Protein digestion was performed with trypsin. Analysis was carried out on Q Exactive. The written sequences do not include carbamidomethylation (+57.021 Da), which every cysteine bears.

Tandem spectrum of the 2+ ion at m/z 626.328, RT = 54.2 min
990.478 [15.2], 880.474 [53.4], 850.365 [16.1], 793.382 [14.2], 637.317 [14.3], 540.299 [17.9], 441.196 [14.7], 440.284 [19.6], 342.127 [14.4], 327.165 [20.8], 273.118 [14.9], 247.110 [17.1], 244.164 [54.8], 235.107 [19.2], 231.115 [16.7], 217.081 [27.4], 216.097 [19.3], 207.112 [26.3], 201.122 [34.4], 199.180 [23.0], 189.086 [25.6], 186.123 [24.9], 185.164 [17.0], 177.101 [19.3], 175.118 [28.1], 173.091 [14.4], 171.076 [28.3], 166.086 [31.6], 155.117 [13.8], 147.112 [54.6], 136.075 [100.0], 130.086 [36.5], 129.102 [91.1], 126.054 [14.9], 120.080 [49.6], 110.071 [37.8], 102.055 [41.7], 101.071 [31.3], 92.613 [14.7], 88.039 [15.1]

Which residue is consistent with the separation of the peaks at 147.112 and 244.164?
The residue matching the gap of 97.052 is proline (P), residue mass 97.053.

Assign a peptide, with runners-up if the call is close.
QSGVPEDVPVPK, probability 90%

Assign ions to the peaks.
y1-H2O 129.102; y2 244.164; y1 147.112; y8 880.474; imm E 102.055; y1-NH3 130.086; a1 101.071; y4 440.284; b2 216.097; b10-H2O 990.478; imm D 88.039; b3 273.118; internal-VPED 441.196; internal-PED 342.127; internal-PEDVPV 637.317